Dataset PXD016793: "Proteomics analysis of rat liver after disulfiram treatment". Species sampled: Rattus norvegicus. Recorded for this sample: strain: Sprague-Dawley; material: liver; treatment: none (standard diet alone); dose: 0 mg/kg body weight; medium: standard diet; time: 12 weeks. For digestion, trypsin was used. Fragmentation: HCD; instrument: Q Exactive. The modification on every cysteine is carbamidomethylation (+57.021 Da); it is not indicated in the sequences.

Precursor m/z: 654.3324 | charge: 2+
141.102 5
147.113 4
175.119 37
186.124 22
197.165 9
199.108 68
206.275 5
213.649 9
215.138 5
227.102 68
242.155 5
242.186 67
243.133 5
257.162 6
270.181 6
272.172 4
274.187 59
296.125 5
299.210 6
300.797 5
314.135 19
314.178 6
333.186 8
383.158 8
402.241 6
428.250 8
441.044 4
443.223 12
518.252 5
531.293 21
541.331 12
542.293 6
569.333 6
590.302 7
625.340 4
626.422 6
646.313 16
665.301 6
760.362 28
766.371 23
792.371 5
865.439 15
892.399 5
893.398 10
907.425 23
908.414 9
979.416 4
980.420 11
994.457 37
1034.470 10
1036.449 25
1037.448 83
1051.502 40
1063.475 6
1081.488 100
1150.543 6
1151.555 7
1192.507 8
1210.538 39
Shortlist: {"AGKGEVTFEDVR": "very high"}
PTMs: none; Precursor error: -1.1 ppm; Bond coverage: 8 of 11; Source protein: Electrogenic aspartate/glutamate antiporter SLC25A13, mitochondrial (Slc25a13, F1LZW6); Organism: Rattus norvegicus; Order not shown by the fragments: A1-G2, T7-F8, E9-D10
Identified fragments: y1 at 175.119 | b3 at 257.162 | y2 at 274.187 | b4 at 314.178 | b5 at 443.223 | y4 at 518.252 | b6 at 542.293 | y10²⁺ at 590.302 | y6 at 766.371 | y7 at 865.439 | b10 at 1034.470 | y9 at 1051.502